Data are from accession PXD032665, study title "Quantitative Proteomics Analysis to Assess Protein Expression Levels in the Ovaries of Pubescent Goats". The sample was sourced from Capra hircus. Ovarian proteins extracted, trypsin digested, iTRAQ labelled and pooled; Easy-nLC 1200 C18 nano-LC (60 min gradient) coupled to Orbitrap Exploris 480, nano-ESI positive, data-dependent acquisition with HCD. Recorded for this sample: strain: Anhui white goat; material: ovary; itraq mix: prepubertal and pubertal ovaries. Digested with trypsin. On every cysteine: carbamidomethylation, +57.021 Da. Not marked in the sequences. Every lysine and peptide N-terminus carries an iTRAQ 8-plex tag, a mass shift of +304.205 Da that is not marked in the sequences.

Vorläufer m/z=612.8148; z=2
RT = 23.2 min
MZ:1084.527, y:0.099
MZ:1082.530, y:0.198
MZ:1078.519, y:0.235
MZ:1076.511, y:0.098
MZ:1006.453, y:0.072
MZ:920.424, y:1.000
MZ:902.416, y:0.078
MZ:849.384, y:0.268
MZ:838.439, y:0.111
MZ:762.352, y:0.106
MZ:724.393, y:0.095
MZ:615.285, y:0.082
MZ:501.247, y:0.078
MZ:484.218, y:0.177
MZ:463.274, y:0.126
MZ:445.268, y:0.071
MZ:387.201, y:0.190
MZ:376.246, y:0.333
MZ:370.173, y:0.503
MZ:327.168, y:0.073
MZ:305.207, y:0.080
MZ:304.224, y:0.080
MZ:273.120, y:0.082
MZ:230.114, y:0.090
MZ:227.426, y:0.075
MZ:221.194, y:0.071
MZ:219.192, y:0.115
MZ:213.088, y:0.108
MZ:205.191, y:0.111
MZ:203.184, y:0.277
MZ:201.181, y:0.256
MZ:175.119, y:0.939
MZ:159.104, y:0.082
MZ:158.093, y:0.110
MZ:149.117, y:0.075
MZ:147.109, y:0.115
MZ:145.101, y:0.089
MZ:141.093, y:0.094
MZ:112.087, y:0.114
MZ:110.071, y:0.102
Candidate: ASFNNPDR
P(correct): 0.99
Formula: C45[13C]7H81N16[15N]O17
Monoisotopic mass: 1223.6202 Da
Error: -4.2 ppm
Intensity explained: 48%
Bonds covered: 6 of 7
Peak annotations: 175.119: y1, 370.173: y3-NH3, 376.246: b1, 849.384: y7, 387.201: y3, 484.218: y4-NH3, 112.087: R-NH3 immonium, 838.439: b5, 158.093: y1-NH3, 213.088: PD internal, 762.352: y6, 724.393: b4, 615.285: y5, 273.120: y2-NH3, 501.247: y4, 445.268: b2-H2O